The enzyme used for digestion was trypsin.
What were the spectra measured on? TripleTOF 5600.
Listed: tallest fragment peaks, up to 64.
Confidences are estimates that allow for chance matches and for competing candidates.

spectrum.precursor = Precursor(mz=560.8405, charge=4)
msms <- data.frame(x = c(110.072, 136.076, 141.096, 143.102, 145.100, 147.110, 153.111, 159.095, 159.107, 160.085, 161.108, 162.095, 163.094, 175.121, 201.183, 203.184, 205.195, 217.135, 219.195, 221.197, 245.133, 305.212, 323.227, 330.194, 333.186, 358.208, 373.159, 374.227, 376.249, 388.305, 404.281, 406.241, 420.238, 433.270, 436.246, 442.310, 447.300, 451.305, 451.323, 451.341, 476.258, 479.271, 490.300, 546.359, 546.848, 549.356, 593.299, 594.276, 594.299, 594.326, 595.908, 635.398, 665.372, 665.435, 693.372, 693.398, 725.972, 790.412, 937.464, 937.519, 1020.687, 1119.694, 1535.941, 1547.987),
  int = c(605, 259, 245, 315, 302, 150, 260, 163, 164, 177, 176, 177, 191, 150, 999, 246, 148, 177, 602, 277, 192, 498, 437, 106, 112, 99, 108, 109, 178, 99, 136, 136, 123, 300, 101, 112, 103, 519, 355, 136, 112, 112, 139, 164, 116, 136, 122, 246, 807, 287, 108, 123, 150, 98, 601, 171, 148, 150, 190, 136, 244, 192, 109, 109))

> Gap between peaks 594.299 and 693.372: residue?
Gap of 99.073 observed, consistent with residue mass 99.068 for valine (V).

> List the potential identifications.
#1 [+304.2054]-SSDVPFIVAHK[+304.2054]K[+304.2054], 0.99

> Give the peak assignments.
110.072: Imm-H; 305.212: whole tag; 442.310: y2^2+; 451.323: y1; 479.271: b2; 546.359: y4^2+; 594.299: b3; 665.372: a4; 693.372: b4; 725.972: y7^2+; 790.412: b5; 1020.687: y3; 1547.987: y8

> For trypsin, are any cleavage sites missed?
Yes; the enzyme missed 1, after K11.